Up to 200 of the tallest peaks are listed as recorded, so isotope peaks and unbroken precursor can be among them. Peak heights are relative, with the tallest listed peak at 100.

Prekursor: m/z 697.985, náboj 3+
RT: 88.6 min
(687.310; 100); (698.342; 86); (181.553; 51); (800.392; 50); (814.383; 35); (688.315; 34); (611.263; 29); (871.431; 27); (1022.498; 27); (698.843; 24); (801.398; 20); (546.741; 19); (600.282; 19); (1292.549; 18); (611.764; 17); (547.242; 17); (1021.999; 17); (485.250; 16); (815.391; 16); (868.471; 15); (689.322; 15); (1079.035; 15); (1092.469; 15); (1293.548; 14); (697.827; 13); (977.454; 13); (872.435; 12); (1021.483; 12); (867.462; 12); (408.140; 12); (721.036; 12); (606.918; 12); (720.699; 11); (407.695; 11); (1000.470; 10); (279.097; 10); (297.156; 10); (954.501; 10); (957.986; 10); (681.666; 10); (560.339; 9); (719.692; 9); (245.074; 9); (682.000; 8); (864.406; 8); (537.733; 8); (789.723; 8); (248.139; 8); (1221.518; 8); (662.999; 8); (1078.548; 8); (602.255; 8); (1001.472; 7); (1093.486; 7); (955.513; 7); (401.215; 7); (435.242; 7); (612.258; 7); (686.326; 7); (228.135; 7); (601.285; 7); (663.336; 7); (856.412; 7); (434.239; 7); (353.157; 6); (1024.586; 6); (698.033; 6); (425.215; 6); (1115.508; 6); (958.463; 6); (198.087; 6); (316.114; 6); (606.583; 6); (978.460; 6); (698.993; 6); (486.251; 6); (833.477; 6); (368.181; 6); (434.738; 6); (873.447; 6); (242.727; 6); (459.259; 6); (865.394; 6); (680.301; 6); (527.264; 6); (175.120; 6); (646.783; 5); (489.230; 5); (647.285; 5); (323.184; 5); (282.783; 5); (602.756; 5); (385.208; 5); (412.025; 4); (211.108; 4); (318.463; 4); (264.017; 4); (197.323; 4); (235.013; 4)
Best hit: AFTH(+57.02)TAQYDEAISDYFR - low, 50%; (+57.02)-AFTHTAQYDEAISDYFR - very low, 5%; something unlisted - low, 45%
Measured neutral mass: 2090.933 Da
Explained peaks (best match): {"687.310": "y5", "800.392": "y6", "814.383": "b7", "688.315": "y5 iso1", "611.263": "b10^2", "871.431": "y7", "801.398": "y6 iso1", "546.741": "b9^2", "600.282": "y4", "1292.549": "b11", "611.764": "b10^2 iso1", "547.242": "b9^2 iso1", "485.250": "y3", "815.391": "b7 iso1", "689.322": "y5 iso2", "1092.469": "b9", "1293.548": "b11 iso1", "977.454": "b8", "872.435": "y7 iso1", "408.140": "int(YDE)", "407.695": "b7^2", "1000.470": "y8", "279.097": "int(YD)", "537.733": "b9-18^2", "1221.518": "b10", "602.255": "b10-18^2", "1001.472": "y8 iso1", "686.326": "b6", "601.285": "y4 iso1", "1115.508": "y9", "316.114": "int(DEA)", "978.460": "b8 iso1", "486.251": "y3 iso1", "175.120": "y1", "646.783": "b11^2", "489.230": "b8^2", "647.285": "b11^2 iso1", "602.756": "b10-18^2 iso1"}

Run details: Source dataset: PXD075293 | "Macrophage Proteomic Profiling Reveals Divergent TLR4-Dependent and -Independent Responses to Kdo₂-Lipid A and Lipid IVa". The biological material was derived from Mus musculus. Sample details: strain: immortalized bone-marrow-derived macrophages (iBMDM); material: cells; genotype: wild type; treatment: Pam3CSK4 priming then transfected Kdo2-lipid A (double stimulation); time: 6 h priming then 24 h transfection. The proteins underwent trypsin digestion. Instrument: LTQ Orbitrap Elite (fragmentation by HCD).